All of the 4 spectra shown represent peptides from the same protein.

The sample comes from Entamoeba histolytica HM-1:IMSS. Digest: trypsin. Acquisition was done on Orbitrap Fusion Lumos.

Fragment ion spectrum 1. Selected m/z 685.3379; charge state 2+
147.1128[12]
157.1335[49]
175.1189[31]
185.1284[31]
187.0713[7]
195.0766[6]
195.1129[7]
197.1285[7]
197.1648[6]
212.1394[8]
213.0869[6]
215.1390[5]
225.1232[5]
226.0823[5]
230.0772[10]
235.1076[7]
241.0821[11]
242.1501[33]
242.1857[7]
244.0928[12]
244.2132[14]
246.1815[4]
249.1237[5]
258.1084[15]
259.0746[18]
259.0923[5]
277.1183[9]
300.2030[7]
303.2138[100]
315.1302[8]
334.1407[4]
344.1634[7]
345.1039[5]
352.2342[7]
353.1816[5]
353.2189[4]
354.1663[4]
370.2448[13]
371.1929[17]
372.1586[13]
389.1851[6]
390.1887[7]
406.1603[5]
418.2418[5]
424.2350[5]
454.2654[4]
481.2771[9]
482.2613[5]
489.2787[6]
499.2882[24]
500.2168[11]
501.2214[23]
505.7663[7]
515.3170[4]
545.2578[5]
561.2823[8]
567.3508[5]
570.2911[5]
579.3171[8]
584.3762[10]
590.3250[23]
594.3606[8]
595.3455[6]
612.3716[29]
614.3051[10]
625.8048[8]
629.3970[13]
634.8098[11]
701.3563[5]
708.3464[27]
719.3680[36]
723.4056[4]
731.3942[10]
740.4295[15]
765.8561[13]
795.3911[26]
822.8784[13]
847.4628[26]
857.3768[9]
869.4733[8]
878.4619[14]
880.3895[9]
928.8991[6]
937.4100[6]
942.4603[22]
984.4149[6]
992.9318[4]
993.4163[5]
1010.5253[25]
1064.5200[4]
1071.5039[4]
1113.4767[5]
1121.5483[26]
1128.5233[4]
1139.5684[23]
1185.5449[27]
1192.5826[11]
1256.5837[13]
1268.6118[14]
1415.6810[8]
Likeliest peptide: IAGGEFSESM[Oxidation]VVK, probability 0.99
Fragment assignments: 147.11 is y1, 157.13 is a2, 185.13 is b2, 226.08 is GGE-18 internal, 242.15 is b3, 244.09 is GGE internal, 246.18 is y2, 315.13 is AGGE internal, 334.14 is GEF internal, 515.32 is y5-64, 579.32 is y5, 731.39 is y7-64, 795.39 is y7, 878.46 is y8-64, 942.46 is y8, 1064.52 is y10-64, 1071.50 is y9, 1121.55 is y11-64, 1128.52 is y10, 1185.54 is y11, 1192.58 is y12-64, 1256.58 is y12

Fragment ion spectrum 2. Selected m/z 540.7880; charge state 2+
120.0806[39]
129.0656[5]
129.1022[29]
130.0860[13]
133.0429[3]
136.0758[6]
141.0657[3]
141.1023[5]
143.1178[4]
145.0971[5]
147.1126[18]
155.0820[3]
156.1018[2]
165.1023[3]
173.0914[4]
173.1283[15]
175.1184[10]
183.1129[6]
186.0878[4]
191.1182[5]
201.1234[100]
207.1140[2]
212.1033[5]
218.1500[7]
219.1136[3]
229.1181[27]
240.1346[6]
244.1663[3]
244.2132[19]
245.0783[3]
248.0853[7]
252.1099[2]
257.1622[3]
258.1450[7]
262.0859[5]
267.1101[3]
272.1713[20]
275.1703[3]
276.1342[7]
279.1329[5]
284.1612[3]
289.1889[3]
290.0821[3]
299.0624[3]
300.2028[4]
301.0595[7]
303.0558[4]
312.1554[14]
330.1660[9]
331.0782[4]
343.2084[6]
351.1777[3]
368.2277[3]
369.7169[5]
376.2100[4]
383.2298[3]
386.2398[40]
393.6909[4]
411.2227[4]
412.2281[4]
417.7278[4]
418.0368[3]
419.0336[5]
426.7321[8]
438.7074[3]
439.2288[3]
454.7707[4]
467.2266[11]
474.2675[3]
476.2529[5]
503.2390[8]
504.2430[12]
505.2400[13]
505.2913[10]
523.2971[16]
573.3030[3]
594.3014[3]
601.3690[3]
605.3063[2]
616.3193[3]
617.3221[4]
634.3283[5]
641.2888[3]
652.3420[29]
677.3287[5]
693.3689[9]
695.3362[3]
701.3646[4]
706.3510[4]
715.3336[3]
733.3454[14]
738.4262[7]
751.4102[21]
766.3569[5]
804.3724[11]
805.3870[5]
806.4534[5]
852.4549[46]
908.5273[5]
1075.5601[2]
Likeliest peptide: DLTVEHPAAK, probability 0.99
Fragment assignments: 129.10 is y1-18, 130.09 is y1-17, 147.11 is y1, 201.12 is a2, 218.15 is y2, 229.12 is b2, 240.13 is PAA internal, 267.11 is EH internal, 289.19 is y3, 312.16 is b3-18, 330.17 is b3, 368.23 is y4-18, 376.21 is y7^2, 386.24 is y4, 411.22 is b4-18, 417.73 is y8-18^2, 426.73 is y8^2, 467.23 is TVEH internal, 474.27 is y9-18^2, 523.30 is y5, 634.33 is y6-18, 652.34 is y6, 677.33 is b6-18, 695.34 is b6, 751.41 is y7, 852.45 is y8

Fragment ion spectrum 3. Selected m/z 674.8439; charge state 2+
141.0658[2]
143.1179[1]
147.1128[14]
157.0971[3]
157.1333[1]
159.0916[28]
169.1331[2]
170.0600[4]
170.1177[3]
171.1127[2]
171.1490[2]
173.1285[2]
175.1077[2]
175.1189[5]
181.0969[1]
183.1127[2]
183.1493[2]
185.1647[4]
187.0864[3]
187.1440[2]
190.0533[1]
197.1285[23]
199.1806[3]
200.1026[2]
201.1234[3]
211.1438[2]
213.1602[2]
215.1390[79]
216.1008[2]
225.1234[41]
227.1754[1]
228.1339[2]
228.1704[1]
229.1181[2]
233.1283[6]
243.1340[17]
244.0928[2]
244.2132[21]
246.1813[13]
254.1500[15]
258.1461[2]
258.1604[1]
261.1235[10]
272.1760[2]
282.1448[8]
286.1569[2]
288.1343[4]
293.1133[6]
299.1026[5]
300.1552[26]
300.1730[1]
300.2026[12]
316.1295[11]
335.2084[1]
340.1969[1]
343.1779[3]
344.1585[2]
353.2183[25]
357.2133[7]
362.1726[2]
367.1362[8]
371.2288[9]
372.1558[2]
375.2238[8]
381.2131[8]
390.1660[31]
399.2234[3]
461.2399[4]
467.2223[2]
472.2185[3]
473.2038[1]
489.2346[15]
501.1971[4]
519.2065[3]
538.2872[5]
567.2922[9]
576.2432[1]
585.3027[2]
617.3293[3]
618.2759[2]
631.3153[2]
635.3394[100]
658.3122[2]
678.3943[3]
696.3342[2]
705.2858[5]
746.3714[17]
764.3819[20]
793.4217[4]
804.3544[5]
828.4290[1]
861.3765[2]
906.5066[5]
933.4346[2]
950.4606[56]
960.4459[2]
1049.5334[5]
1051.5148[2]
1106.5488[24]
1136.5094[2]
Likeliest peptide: ELGVWEPYEVK, probability 0.99
Fragment assignments: 143.12 is LG-28 internal, 147.11 is y1, 157.10 is GV internal, 159.09 is W immonium, 171.11 is LG internal, 201.12 is EV-28 internal, 215.14 is a2, 225.12 is b2-18, 228.17 is y2-18, 229.12 is EV internal, 233.13 is PY-28 internal, 243.13 is b2, 246.18 is y2, 258.16 is VW-28 internal, 261.12 is PY internal, 282.14 is b3-18, 286.16 is VW internal, 288.13 is WE-28 internal, 293.11 is YE internal, 300.16 is b3, 316.13 is WE internal, 343.18 is GVW internal, 357.21 is y3-18, 371.23 is a4, 372.16 is EPY-18 internal, 375.22 is y3, 381.21 is b4-18, 390.17 is EPY internal, 399.22 is b4, 467.22 is y7-17^2, 472.22 is GVWE internal, 489.23 is PYEV internal, 519.21 is EPYE internal, 538.29 is y4, 567.29 is b5-18, 576.24 is WEPY internal, 585.30 is b5, 617.33 is y5-18, 635.34 is y5, 696.33 is b6-18, 746.37 is y6-18, 764.38 is y6, 933.43 is y7-17, 950.46 is y7, 1049.53 is y8, 1106.55 is y9

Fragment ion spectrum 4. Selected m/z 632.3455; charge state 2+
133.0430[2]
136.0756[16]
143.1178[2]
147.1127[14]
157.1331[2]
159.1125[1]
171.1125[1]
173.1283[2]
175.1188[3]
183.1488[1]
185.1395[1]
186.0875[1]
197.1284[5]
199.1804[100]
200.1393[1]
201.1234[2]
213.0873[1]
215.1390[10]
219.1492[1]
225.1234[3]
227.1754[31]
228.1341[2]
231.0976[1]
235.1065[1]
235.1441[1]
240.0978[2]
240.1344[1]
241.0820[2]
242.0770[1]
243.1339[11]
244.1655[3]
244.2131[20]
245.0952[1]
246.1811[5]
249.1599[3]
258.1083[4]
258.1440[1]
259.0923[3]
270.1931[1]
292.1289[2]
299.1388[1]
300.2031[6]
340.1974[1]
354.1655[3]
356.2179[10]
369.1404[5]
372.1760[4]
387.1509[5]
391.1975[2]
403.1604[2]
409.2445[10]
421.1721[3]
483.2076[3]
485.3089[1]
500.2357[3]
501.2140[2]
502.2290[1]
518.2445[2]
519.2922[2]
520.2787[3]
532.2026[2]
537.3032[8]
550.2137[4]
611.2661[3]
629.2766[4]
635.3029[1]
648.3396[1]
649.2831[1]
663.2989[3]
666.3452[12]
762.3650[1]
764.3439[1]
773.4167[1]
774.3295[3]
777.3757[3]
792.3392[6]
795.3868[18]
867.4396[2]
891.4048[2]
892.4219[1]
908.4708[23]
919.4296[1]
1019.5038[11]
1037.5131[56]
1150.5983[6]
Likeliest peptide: LIELEEQYVK, probability 0.99
Fragment assignments: 136.08 is Y immonium, 147.11 is y1, 199.18 is a2, 215.14 is IE-28 internal, 225.12 is IE-18 internal, 227.18 is b2, 231.10 is EE-28 internal, 240.10 is EQ-18 internal, 241.08 is EE-18 internal, 243.13 is IE internal, 246.18 is y2, 258.11 is EQ internal, 259.09 is EE internal, 292.13 is QY internal, 354.17 is ELE-18 internal, 356.22 is b3, 369.14 is EEQ-18 internal, 372.18 is ELE internal, 387.15 is EEQ internal, 391.20 is QYV internal, 403.16 is EQY-18 internal, 409.24 is y3, 421.17 is EQY internal, 500.24 is LEEQ internal, 519.29 is y4-18, 520.28 is y4-17, 537.30 is y4, 550.21 is EEQY internal, 648.34 is y5-18, 666.35 is y5, 777.38 is y6-18, 795.39 is y6, 908.47 is y7, 1019.50 is y8-18, 1037.51 is y8, 1150.60 is y9

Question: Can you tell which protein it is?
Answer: T-complex protein 1 subunit gamma (EHI_158250, C4M2E4).

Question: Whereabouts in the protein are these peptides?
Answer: DLTVEHPAAK (67-76), IAGGEFSESMVVK (206-218), LIELEEQYVK (269-278), ELGVWEPYEVK (494-504).

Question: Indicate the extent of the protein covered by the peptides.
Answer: Sequence coverage is 8% (44 of 551 residues).